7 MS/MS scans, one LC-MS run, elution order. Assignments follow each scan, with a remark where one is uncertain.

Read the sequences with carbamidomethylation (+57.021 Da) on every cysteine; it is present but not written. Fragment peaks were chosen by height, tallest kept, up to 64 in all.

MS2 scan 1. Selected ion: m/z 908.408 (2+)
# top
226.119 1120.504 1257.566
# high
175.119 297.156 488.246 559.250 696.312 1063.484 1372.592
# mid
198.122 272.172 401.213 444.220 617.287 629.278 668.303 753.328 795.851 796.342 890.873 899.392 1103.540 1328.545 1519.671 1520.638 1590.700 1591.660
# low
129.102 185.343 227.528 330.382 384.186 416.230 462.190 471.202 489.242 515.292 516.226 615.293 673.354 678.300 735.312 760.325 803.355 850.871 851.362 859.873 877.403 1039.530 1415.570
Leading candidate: none found
Precursor neutral mass: 1814.801 Da

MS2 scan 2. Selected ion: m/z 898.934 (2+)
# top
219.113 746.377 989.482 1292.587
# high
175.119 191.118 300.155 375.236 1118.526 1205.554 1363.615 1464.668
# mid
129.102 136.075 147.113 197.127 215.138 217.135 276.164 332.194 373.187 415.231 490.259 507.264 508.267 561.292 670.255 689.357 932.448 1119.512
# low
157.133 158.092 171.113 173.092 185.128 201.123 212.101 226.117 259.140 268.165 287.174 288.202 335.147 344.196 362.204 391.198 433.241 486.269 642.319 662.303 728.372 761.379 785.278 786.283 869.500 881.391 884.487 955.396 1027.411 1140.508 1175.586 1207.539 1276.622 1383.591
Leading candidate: unidentified
Precursor neutral mass: 1795.853 Da

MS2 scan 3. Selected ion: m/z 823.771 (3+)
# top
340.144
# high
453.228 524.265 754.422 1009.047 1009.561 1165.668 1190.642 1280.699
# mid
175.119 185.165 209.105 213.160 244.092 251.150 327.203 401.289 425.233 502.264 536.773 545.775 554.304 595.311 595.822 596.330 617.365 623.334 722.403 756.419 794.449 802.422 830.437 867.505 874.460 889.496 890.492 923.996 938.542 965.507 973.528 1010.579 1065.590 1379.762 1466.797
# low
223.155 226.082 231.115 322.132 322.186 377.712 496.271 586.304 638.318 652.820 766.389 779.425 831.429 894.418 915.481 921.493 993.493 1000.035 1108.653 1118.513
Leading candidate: not identified
Precursor neutral mass: 2468.291 Da

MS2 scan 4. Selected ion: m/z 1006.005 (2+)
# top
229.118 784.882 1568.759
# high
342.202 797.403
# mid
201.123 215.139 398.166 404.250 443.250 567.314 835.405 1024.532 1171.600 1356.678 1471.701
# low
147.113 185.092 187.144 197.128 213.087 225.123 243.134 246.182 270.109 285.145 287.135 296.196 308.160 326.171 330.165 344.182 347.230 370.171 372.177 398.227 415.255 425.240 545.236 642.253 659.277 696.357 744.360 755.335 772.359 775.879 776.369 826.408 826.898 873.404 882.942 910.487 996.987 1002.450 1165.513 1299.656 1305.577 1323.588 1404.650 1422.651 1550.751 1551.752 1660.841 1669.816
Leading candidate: no confident match
Precursor neutral mass: 2009.995 Da

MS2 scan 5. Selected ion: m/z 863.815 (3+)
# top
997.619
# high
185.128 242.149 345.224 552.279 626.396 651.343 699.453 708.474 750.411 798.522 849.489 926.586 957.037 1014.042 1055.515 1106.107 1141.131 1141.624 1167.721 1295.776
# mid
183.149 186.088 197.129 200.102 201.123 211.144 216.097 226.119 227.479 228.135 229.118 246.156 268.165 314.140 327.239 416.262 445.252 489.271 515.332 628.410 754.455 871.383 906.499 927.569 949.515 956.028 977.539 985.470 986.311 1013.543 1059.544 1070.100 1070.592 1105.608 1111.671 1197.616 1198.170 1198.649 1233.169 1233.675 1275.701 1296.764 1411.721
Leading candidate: unassigned
Precursor neutral mass: 2588.423 Da
Seems to contain ions of: ATEHIVVVGAGQMGAGIAQVALVAGLR (3+), giving y3 345.224, y4 416.262, y5 515.332, b5 552.279, y6 628.410, b6 651.343, y7 699.453, b7 750.411, y8 798.522, b8 849.489, b9 906.499, b10 977.539, y10 997.619, y12 1167.721, y14 1295.776

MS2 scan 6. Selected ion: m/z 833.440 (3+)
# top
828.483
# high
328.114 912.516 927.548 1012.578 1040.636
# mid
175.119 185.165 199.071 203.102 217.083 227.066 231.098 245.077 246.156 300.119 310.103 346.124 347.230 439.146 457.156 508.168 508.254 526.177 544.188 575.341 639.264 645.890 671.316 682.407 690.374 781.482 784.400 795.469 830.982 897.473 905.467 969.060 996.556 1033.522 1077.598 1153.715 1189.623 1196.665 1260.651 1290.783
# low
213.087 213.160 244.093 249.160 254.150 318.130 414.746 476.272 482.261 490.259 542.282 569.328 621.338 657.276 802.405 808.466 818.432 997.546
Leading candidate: not identified
Precursor neutral mass: 2497.298 Da
Seems to contain ions of: VLDGAILVLCSVAGVQSQSITVDR (3+), giving y1 175.119, b2 213.160, y4 490.259, b6 569.328, y6 690.374, b8 781.482, y7 818.432, y8 905.467, y9 1033.522, y11 1189.623, y12 1260.651

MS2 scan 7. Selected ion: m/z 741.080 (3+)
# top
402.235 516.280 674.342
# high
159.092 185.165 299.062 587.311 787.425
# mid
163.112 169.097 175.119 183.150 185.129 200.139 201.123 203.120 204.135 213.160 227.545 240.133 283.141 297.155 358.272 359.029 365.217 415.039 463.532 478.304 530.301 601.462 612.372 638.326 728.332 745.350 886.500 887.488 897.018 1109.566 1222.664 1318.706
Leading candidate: not identified
Precursor neutral mass: 2220.218 Da

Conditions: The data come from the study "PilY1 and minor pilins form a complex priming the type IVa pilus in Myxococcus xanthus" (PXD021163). Source organism: Myxococcus xanthus DK 1622. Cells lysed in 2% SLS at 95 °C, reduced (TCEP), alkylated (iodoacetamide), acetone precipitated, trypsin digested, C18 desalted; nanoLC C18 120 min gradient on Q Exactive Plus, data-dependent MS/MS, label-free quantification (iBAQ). The sample: strain: DK1622 derivative. Protein digestion was performed with trypsin.